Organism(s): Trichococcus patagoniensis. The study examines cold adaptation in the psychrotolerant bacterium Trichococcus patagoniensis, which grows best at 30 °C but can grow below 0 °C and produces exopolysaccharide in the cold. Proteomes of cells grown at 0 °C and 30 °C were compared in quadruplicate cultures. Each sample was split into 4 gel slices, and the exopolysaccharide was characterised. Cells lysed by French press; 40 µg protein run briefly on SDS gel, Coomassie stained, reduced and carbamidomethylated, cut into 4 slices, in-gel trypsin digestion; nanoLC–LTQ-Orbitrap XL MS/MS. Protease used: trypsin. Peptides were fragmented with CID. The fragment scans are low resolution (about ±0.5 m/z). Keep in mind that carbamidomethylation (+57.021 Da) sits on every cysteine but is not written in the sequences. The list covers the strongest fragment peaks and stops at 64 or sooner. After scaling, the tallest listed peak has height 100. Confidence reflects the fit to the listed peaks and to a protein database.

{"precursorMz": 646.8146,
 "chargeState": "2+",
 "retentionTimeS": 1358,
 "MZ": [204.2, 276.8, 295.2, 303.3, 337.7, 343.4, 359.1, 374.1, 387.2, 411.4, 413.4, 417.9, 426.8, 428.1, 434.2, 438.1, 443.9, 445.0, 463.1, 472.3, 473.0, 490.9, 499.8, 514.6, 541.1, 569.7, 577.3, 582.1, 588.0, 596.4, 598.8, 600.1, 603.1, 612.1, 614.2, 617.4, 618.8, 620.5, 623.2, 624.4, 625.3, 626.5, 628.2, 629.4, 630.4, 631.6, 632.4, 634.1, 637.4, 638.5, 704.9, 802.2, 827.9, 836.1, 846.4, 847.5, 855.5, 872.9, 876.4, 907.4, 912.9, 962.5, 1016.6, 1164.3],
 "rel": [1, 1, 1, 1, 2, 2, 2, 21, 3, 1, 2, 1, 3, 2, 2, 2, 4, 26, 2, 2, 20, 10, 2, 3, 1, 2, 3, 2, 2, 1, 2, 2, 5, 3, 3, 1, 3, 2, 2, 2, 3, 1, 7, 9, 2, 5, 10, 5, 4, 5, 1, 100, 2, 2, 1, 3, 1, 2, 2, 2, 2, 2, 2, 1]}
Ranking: {"EM(ox)DVPAGPLYGK": "confident"}
Modifications: oxidation on M2 | Precursor mass error: +2.2 ppm | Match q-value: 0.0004 | Protein's organism: Trichococcus patagoniensis | Precursor neutral mass: 1291.615 Da | Residues the ladder does not order: E1-V4, P8-K12
Annotated peaks: 374.1 (b3-H2O) | 473.0 (b4-H2O) | 490.9 (b4) | 577.3 (y5) | 588.0 (b5) | 634.1 (y6) | 802.2 (y8)